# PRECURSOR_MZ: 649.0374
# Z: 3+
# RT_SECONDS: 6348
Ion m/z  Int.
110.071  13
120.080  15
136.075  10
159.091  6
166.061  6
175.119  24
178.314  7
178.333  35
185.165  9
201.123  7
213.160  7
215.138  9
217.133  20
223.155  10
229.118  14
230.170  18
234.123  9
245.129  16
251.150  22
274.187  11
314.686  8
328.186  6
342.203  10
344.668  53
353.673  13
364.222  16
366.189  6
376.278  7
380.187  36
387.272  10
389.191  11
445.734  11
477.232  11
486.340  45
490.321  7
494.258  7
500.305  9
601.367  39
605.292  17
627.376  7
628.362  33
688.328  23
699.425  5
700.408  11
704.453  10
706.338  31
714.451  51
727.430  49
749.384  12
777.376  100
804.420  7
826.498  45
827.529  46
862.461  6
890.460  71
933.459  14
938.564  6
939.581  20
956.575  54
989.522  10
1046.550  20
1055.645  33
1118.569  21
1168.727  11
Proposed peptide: [TMT6plex]-SC[Carbamidomethyl]QTALVEILDVIVR - almost certain
Monoisotopic mass: 1944.0917 Da | Bond coverage: 13 of 14 | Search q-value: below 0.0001 | Measured neutral mass: 1944.090 Da
Fragment ions: 777.376 b5 | 890.460 b6 | 956.575 y8 | 714.451 y6 | 827.529 y7 | 486.340 y4 | 601.367 y5 | 1055.645 y9 | 706.338 b4 | 175.119 y1 | 688.328 b4-H2O | 1118.569 b8 | 230.170 intact tag | 605.292 b3 | 229.118 internal VE | 749.384 a5 | 477.232 b2 | 274.187 y2 | 1168.727 y10 | 387.272 y3 | 989.522 b7 | 342.203 internal LVE | 185.165 internal LV-CO | 213.160 internal LV | 201.123 internal VE-CO | 938.564 y8-H2O | 328.186 internal LDV | 862.461 a6

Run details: Species sampled: Homo sapiens. Sample conditions: material: cultured cells. Protease for the digest: trypsin. For these measurements the instrument was Orbitrap Fusion Lumos and fragmentation was done by HCD.